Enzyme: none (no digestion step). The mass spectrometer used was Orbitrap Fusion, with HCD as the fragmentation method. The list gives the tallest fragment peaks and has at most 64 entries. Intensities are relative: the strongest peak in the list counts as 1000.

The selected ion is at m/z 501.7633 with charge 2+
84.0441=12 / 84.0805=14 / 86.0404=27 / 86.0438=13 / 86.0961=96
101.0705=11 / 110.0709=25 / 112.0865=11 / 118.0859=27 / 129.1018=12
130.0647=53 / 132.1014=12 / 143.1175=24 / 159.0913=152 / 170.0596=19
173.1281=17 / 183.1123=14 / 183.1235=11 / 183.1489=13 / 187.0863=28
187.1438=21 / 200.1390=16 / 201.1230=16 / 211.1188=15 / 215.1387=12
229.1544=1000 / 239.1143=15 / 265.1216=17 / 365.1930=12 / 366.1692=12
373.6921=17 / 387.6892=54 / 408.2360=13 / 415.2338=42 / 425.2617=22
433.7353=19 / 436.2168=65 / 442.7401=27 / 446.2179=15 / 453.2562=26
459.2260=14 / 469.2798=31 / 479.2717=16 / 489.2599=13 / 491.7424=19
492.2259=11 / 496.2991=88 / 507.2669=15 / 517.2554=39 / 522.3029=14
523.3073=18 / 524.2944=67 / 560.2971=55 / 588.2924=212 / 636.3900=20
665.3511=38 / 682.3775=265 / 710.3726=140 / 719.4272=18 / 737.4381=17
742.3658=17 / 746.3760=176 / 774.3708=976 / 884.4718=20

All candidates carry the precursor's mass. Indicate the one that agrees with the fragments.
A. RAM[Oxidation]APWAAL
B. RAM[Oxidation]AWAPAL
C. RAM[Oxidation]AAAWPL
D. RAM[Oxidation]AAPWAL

C

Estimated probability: 99%
Interpreted peaks: 86.10 = imm(L/I), 112.09 = imm(R-NH3), 132.10 = y1+, 159.09 = imm(W), 211.12 = b2-NH3+, 229.15 = y2+, 387.69 = b7++, 415.23 = y3+, 436.22 = b8++, 446.22 = b4+, 453.26 = b5-CH4SO+, 489.26 = a5+, 517.26 = b5+, 524.29 = b6-CH4SO+, 560.30 = a6+, 588.29 = b6+, 710.37 = b7-CH4SO+, 746.38 = a7+, 774.37 = b7+